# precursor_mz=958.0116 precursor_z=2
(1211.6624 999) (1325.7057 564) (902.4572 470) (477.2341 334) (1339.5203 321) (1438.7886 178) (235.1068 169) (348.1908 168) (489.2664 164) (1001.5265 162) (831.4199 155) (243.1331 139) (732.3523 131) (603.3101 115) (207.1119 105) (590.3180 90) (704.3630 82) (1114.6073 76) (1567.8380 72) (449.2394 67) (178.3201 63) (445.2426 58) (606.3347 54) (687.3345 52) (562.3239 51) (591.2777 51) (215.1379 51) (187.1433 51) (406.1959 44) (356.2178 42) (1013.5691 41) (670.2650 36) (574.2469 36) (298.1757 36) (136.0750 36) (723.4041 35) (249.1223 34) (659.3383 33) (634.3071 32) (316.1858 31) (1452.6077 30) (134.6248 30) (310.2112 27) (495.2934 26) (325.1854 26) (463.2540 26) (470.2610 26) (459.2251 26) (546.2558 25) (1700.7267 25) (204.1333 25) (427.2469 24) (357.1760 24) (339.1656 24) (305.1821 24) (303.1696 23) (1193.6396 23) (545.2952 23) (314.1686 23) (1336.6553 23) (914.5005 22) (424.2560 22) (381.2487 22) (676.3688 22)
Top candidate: AYLEINPLVAVENPSTGK
Assignment confidence: 99%
PTMs: none
Formula: C86H139N21O28
Monoisotopic mass: 1914.0098 Da
Precursor error: -0.6 ppm
Bond coverage: 14 of 17
Measured neutral mass: 1914.009 Da
Fragment matches: 1211.6624 [y12], 1325.7057 [y13], 902.4572 [y9], 477.2341 [b4], 1438.7886 [y14], 235.1068 [b2], 348.1908 [b3], 489.2664 [y5], 1001.5265 [y10], 831.4199 [y8], 243.1331 [internal LE], 732.3523 [y7], 603.3101 [y6], 207.1119 [a2], 590.3180 [b5], 704.3630 [b6], 1114.6073 [y11], 1567.8380 [y15], 449.2394 [a4], 606.3347 [y12++], 687.3345 [b6-NH3], 562.3239 [a5], 215.1379 [internal LE-CO], 406.1959 [internal YLE], 356.2178 [internal LEI], 1013.5691 [b9], 136.0750 [imm(Y)], 310.2112 [internal PLV], 325.1854 [internal INP], 470.2610 [internal LEIN], 459.2251 [b4-H2O], 204.1333 [y2], 357.1760 [internal EIN], 339.1656 [internal EIN-H2O], 305.1821 [y3], 914.5005 [b8], 424.2560 [internal NPLV], 381.2487 [internal PLVA], 676.3688 [a6]

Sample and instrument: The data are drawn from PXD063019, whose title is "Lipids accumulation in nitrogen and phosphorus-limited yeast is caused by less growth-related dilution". The study covers Yarrowia lipolytica and Rhodotorula toruloides. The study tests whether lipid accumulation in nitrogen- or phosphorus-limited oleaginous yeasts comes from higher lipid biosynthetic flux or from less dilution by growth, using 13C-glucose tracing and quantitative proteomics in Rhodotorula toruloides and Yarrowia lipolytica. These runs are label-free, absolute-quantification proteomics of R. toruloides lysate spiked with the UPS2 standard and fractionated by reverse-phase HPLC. Experimental condition: strain: IFO0880; material: cells; method: label-free data-dependent acquisition, Orbitrap Fusion Lumos. The protease here was trypsin. Precursors were fragmented using HCD.